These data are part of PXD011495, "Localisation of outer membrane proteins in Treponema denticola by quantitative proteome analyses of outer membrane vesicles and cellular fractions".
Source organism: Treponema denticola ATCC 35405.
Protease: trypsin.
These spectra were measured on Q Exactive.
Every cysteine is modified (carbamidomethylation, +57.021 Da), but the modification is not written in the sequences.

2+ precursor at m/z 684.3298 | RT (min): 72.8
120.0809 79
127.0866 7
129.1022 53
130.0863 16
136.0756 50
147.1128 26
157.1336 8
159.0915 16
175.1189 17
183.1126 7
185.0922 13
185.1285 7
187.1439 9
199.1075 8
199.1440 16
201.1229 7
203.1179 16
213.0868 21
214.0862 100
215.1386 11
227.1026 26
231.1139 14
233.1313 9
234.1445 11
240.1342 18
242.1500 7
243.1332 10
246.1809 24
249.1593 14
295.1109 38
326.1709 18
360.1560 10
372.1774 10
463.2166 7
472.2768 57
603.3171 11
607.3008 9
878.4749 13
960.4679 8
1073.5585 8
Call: FM[+15.9949]IEEVMPEVK
How sure: 99%
Formula: C61H98N12O19S2
Monoisotopic mass: 1366.6513 Da
Precursor mass error: -4.5 ppm
Protein: Imidazolonepropionase (hutI, Q73RN8)
Protein's organism: Treponema denticola
Neutral mass: 1366.645 Da
Fragment annotation:
147.1128: y(1)
246.1809: y(2)
472.2768: y(4)
603.3171: y(5)
960.4679: y(8)
1073.5585: y(9)
295.1109: b(2)
129.1022: y(1)-18
130.0863: y(1)-17
231.1139: b(2)-64
326.1709: internal-PEV
360.1560: internal-EVM
372.1774: internal-IEE
120.0809: imm F